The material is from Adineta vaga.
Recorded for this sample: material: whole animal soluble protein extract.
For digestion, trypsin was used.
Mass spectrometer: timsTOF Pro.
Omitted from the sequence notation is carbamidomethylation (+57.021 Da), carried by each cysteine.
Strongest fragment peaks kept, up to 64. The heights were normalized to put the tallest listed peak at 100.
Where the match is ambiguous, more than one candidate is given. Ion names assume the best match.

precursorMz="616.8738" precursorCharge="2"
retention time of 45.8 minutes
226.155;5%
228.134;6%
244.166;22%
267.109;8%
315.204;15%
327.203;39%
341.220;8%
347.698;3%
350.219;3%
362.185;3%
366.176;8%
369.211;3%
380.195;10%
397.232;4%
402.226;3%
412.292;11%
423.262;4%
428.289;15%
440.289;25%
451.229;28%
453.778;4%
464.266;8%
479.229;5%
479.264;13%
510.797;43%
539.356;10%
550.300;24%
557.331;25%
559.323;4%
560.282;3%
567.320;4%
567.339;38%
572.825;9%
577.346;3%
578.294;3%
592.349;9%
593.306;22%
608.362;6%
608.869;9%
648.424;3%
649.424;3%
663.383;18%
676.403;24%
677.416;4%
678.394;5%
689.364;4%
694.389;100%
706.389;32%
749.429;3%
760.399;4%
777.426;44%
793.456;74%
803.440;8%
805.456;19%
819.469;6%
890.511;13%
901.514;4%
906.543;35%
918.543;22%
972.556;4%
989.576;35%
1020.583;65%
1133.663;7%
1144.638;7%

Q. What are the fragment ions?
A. 244.166 is y(2)+ +PK; 315.204 is y(3)+ +A; 428.289 is y(4)+ +L; 557.331 is y(5)+ +E; 694.389 is y(6)+ +H; 347.698 is y(6)++; 793.456 is y(7)+ +V; 397.232 is y(7)++; 341.220 is b(3)+ +ILN; 440.289 is b(4)+ +V; 539.356 is b(5)+ +V; 805.456 is b(7)+ +HE; 918.543 is b(8)+ +L; 989.576 is b(9)+ +A; 226.155 is y(2)-H2O+; 423.262 is b(4)-NH3+; 901.514 is b(8)-NH3+; 972.556 is b(9)-NH3+; 412.292 is a(4)+; 608.362 is prec-NH3++; 228.134 is internal-LN; 267.109 is internal-HE; 327.203 is internal-LNV; 362.185 is internal-HEL-H2O; 366.176 is internal-VHE; 380.195 is internal-HEL; 451.229 is internal-HELA; 479.264 is internal-VHEL

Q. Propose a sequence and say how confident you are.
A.
* ILNVVHELAPK [0.99]

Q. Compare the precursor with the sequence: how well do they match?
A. Against the calculated m/z of 616.8717, the error is +3.4 ppm.

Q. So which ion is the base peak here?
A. That peak, m/z 694.389, is y(6)+: the last 6 residues (HELAPK), charge 1+.

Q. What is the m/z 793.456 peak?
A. m/z 793.456 corresponds to y(7)+, i.e. the last 7 residues (VHELAPK), charge 1+.

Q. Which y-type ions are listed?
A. y2, y3, y4, y5, y6 and y7.